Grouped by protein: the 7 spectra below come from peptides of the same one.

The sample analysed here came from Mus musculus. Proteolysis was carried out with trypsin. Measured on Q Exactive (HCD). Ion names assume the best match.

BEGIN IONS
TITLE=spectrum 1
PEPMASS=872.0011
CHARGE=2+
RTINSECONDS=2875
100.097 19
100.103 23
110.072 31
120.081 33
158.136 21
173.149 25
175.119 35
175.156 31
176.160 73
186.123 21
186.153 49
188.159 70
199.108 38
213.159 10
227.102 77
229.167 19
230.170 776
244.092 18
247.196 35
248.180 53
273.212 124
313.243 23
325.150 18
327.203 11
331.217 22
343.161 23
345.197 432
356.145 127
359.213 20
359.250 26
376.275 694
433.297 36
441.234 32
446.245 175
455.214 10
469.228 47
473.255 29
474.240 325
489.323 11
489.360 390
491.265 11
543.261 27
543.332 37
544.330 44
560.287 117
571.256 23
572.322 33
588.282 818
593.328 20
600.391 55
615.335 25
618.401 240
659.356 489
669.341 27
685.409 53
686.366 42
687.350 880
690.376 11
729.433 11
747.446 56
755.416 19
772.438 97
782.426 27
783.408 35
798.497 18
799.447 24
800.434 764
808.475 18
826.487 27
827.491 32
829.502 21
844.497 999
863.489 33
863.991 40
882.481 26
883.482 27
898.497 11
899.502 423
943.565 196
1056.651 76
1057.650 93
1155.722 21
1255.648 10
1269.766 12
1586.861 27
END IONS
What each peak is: 376.275: y1, 489.360: y2, 618.401: y3, 747.446: y4, 844.497: y5, 943.565: y6, 1056.651: y7, 1155.722: y8, 1269.766: y9, 345.197: b1, 474.240: b2, 588.282: b3, 687.350: b4, 800.434: b5, 899.502: b6, 359.250: y1-NH3, 600.391: y3-H2O, 729.433: y4-H2O, 826.487: y5-H2O, 571.256: b3-NH3, 669.341: b4-H2O, 782.426: b5-H2O, 783.408: b5-NH3, 882.481: b6-NH3, 446.245: a2, 560.287: a3, 659.356: a4, 772.438: a5, 863.489: precursor-NH3^2, 199.108: internal-PE-CO, 213.159: internal-VI, 227.102: internal-PE, 244.092: internal-EN, 325.150: internal-ENV-H2O, 327.203: internal-NVI, 343.161: internal-ENV, 356.145: internal-PEE, 455.214: internal-VPEE, 469.228: internal-PEEI, 230.170: intact tag, 863.991: precursor-NH3^2+i, 883.482: b6-NH3+i, 1057.650: y7+i
First choice: [TMT6plex]-DENVIVPEEIK[TMT6plex]
Chance of being right: 0.99

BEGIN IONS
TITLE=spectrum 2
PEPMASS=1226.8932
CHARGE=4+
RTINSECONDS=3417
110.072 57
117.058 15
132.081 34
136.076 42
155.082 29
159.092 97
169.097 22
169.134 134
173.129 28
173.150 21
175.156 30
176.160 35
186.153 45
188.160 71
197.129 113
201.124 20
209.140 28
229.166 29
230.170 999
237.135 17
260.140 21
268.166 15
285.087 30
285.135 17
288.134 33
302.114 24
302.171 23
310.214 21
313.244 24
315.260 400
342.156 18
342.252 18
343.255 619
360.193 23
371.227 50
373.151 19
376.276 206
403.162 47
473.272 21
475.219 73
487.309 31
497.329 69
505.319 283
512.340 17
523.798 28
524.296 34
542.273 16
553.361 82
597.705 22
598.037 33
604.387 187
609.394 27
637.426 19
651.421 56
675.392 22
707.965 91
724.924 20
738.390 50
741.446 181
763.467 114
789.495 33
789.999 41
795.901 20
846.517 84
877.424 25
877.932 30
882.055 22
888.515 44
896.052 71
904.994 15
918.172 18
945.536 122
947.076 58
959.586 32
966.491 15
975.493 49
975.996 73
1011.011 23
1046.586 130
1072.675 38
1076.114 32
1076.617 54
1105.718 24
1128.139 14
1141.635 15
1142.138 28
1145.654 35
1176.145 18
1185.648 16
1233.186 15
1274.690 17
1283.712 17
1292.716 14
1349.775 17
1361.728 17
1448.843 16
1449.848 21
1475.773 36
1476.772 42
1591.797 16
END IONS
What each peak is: 376.276: y1, 505.319: y2, 604.387: y3, 741.446: y4, 371.227: y4^2, 888.515: y5, 945.536: y6, 473.272: y6^2, 1046.586: y7, 523.798: y7^2, 1145.654: y8, 1274.690: y9, 1361.728: y10, 1475.773: y12, 738.390: y12^2, 795.901: y13^2, 975.493: y16^2, 1011.011: y17^2, 343.255: b1, 497.329: b3, 1105.718: b7, 553.361: b7^2, 651.421: b9^2, 707.965: b10^2, 789.495: b11^2, 846.517: b12^2, 896.052: b13^2, 1076.114: b17^2, 1141.635: b18^2, 487.309: y2-H2O, 966.491: y16-H2O^2, 1176.145: b19-H2O^2, 1233.186: b20-NH3^2, 1283.712: b21-NH3^2, 315.260: a1, 155.082: internal-PG, 169.097: internal-AP, 169.134: internal-PV-CO, 173.129: internal-VT-CO, 197.129: internal-PV, 201.124: internal-VT, 209.140: internal-HV-CO, 237.135: internal-HV, 260.140: internal-TW-CO, 268.166: internal-APV, 285.135: internal-FH, 288.134: internal-TW, 302.114: internal-WD, 302.171: internal-SLT, 310.214: internal-PVI, 342.156: internal-GFH, 360.193: internal-PVY, 373.151: internal-WDA, 403.162: internal-TWD, 475.219: internal-PVYD, 512.340: internal-PGK[TMT6plex], 609.394: internal-PPGK[TMT6plex], 763.467: internal-PGPPGK[TMT6plex], 110.072: imm(H), 136.076: imm(Y), 159.092: imm(W), 230.170: intact tag, 524.296: y7^2+i, 789.999: b11^2+i, 975.996: y16^2+i, 1076.617: b17^2+i, 1142.138: b18^2+i, 1476.772: y12+i
First choice: [TMT6plex]-IPGPPGK[TMT6plex]PVIYNVTSDGMSLTWDAPVYDGGSEVTGFHVEK[TMT6plex]
Chance of being right: 0.99

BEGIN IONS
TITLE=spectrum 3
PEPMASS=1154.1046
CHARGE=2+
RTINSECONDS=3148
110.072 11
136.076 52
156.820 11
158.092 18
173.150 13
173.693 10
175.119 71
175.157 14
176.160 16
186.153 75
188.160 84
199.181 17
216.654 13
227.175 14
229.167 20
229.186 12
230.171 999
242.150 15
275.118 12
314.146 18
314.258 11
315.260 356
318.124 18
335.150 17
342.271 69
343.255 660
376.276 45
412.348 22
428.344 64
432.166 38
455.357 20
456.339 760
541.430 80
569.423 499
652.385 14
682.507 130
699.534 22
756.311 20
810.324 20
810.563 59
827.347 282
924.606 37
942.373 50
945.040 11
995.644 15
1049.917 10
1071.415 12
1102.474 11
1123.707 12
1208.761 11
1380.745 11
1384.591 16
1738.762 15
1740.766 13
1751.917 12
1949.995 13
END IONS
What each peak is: 175.119: y1, 335.150: y2, 756.311: y6, 827.347: y7, 942.373: y8, 1071.415: y9, 343.255: b1, 456.339: b2, 569.423: b3, 682.507: b4, 810.563: b5, 924.606: b6, 995.644: b7, 1123.707: b8, 158.092: y1-NH3, 318.124: y2-NH3, 432.166: y3-NH3, 810.324: y7-NH3, 315.260: a1, 428.344: a2, 541.430: a3, 199.181: internal-LI-CO, 227.175: internal-LI, 242.150: internal-IQ, 314.146: internal-QNA, 136.076: imm(Y), 230.171: intact tag
First choice: [TMT6plex]-ILIIQNAQLEDAGSYNC[Carbamidomethyl]R
Chance of being right: 0.99

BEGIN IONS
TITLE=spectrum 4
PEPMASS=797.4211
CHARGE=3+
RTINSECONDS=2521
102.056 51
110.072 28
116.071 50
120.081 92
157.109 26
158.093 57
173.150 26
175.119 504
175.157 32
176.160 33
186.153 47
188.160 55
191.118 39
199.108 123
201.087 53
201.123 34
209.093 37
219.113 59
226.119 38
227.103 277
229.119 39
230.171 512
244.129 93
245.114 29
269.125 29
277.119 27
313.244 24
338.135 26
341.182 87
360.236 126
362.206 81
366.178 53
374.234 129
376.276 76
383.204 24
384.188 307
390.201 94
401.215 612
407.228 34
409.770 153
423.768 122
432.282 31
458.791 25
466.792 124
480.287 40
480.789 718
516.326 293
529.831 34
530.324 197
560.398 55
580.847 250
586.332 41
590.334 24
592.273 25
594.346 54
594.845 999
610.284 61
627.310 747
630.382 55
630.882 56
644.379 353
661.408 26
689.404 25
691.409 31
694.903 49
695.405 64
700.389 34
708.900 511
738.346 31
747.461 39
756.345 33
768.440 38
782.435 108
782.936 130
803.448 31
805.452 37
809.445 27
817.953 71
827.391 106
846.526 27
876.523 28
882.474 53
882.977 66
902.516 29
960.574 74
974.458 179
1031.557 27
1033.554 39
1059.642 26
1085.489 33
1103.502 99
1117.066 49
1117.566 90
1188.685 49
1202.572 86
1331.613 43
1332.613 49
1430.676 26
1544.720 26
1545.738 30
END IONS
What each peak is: 175.119: y1, 401.215: y3, 627.310: y5, 827.391: y7, 974.458: y8, 1103.502: y9, 1202.572: y10, 1331.613: y11, 1430.676: y12, 1544.720: y13, 390.201: b1, 747.461: b2, 374.234: b2^2, 846.526: b3, 423.768: b3^2, 960.574: b4, 480.789: b4^2, 1059.642: b5, 530.324: b5^2, 1188.685: b6, 594.845: b6^2, 644.379: b7^2, 708.900: b8^2, 782.435: b9^2, 817.953: b10^2, 882.474: b11^2, 157.109: y1-H2O, 158.093: y1-NH3, 383.204: y3-H2O, 384.188: y3-NH3, 610.284: y5-NH3, 738.346: y6-H2O, 1085.489: y9-H2O, 586.332: b6-NH3^2, 700.389: b8-NH3^2, 809.445: b10-NH3^2, 362.206: a1, 191.118: internal-FA-CO, 199.108: internal-EP-CO, 201.087: internal-AE, 201.123: internal-VE-CO, 209.093: internal-EP-H2O, 219.113: internal-FA, 227.103: internal-EP, 229.119: internal-VE, 277.119: internal-EF, 102.056: imm(E), 120.081: imm(F), 230.171: intact tag, 782.936: b9^2+i, 882.977: b11^2+i, 1332.613: y11+i
First choice: [TMT6plex]-C[Carbamidomethyl]K[TMT6plex]VNVEVEFAEPEPER
Chance of being right: 0.99

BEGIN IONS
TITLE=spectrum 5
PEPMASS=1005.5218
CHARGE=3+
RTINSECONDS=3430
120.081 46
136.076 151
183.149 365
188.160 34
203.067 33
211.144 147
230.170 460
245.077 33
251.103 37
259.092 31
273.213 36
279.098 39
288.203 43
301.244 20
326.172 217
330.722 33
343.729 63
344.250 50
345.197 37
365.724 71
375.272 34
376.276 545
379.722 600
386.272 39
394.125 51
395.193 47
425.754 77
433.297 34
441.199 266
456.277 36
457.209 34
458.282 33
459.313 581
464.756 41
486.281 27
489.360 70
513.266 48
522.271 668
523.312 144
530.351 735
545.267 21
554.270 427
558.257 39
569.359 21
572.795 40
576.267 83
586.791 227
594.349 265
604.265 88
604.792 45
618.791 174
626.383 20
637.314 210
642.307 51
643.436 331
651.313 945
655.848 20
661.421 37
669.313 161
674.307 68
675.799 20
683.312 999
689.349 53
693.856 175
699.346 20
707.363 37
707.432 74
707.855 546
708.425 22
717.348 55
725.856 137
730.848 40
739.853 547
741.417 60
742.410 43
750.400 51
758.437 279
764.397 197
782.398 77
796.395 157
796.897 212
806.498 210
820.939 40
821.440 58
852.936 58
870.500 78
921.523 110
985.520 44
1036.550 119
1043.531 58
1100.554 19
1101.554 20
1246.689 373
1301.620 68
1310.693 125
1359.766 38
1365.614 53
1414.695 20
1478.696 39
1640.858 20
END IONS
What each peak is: 376.276: y1, 523.312: y2, 594.349: y3, 707.432: y4, 870.500: y5, 985.520: y6, 1100.554: y7, 1310.693: y9, 655.848: y9^2, 386.272: b1, 758.437: b5, 379.722: b5^2, 554.270: b8^2, 618.791: b9^2, 1365.614: b10, 683.312: b10^2, 1478.696: b11, 739.853: b11^2, 796.395: b12^2, 852.936: b13^2, 459.313: y2-CH4SO, 530.351: y3-CH4SO, 643.436: y4-CH4SO, 806.498: y5-CH4SO, 921.523: y6-CH4SO, 1036.550: y7-CH4SO, 1246.689: y9-CH4SO, 1359.766: y10-CH4SO, 456.277: b2-NH3, 569.359: b3-NH3, 626.383: b4-NH3, 741.417: b5-NH3, 1043.531: b8-CH4SO, 545.267: b8-H2O^2, 1301.620: b10-CH4SO, 674.307: b10-H2O^2, 1414.695: b11-CH4SO, 730.848: b11-H2O^2, 326.172: internal-PID, 394.125: internal-DDY, 441.199: internal-PIDD, 604.265: internal-PIDDY, 717.348: internal-PIDDYL, 136.076: imm(Y), 230.170: intact tag, 796.897: b12^2+i, 1101.554: y7+i
First choice: [TMT6plex]-RSLGDM[Oxidation]SDEELLLPIDDYLAM[Oxidation]K[TMT6plex]
Chance of being right: 0.99

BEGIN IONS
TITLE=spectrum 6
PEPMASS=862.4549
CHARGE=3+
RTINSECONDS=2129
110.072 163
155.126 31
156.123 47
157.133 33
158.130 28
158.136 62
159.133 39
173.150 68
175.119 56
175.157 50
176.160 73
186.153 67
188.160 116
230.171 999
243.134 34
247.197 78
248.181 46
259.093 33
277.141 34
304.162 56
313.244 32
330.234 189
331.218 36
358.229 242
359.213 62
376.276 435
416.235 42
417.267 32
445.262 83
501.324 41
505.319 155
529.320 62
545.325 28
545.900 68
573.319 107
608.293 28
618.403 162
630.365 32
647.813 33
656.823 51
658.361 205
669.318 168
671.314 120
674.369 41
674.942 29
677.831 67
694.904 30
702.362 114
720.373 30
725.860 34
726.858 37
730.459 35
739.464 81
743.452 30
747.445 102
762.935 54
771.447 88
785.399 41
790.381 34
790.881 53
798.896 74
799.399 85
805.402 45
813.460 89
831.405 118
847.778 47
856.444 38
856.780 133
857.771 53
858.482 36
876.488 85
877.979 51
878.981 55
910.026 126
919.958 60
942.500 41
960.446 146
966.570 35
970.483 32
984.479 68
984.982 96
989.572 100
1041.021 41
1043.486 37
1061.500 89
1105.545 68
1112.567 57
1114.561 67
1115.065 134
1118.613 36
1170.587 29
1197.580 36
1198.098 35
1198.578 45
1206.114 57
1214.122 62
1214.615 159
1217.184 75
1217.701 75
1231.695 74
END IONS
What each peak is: 376.276: y1, 505.319: y2, 618.403: y3, 747.445: y4, 876.488: y5, 989.572: y6, 1118.613: y7, 1231.695: y8, 762.935: y10^2, 813.460: y11^2, 877.979: y12^2, 942.500: y13^2, 1114.561: y16^2, 358.229: b1, 445.262: b2, 573.319: b3, 702.362: b4, 831.405: b5, 960.446: b6, 1061.500: b7, 677.831: b9^2, 798.896: b11^2, 919.958: b13^2, 984.479: b14^2, 1041.021: b15^2, 1105.545: b16^2, 858.482: y5-H2O, 1043.486: b7-H2O, 669.318: b9-NH3^2, 725.860: b10-NH3^2, 790.381: b11-NH3^2, 330.234: a1, 417.267: a2, 545.325: a3, 674.369: a4, 856.444: precursor-H2O^3, 856.780: precursor-NH3^3, 243.134: internal-LE, 259.093: internal-EE, 110.072: imm(H), 230.171: intact tag, 790.881: b11-NH3^2+i, 799.399: b11^2+i, 984.982: b14^2+i, 1115.065: y16^2+i
First choice: [TMT6plex]-QSQEEETHRLEIEELEK[TMT6plex]
Chance of being right: 0.99

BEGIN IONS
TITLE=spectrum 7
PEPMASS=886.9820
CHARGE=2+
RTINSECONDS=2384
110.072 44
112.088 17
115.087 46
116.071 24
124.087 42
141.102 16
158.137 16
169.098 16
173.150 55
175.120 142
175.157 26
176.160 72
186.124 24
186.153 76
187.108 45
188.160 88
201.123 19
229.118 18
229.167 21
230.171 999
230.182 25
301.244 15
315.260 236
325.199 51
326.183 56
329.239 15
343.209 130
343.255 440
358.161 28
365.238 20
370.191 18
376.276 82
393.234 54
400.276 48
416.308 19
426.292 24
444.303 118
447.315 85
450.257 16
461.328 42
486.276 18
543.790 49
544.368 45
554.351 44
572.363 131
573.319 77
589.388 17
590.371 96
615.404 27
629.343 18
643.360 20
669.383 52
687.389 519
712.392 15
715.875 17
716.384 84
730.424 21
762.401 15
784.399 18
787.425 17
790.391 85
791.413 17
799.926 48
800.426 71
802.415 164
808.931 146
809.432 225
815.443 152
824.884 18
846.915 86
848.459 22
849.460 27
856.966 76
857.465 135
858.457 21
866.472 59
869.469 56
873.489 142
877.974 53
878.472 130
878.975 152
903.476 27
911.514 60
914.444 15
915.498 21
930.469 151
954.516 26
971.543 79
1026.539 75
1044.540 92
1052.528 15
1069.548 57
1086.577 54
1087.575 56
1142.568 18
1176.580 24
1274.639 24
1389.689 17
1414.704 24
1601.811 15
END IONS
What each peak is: 175.120: y1, 343.209: y3, 858.457: y7, 971.543: y8, 486.276: y8^2, 1086.577: y9, 543.790: y9^2, 343.255: b1, 444.303: b2, 572.363: b3, 687.389: b4, 802.415: b5, 915.498: b6, 1044.540: b7, 1274.639: b9, 715.875: b10^2, 799.926: b12^2, 325.199: y3-H2O, 326.183: y3-NH3, 712.392: y6-NH3, 954.516: y8-NH3, 1069.548: y9-NH3, 426.292: b2-H2O, 554.351: b3-H2O, 669.383: b4-H2O, 784.399: b5-H2O, 1026.539: b7-H2O, 791.413: b12-NH3^2, 315.260: a1, 416.308: a2, 544.368: a3, 877.974: precursor-H2O^2, 878.472: precursor-NH3^2, 358.161: internal-DLE, 112.088: imm(R-NH3), 230.171: intact tag, 800.426: b12^2+i, 878.975: precursor-NH3^2+i, 1087.575: y9+i
First choice: [TMT6plex]-LTQDDLEMVRPAR
Chance of being right: 0.99

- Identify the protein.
  Titin (Ttn, A2ASS6).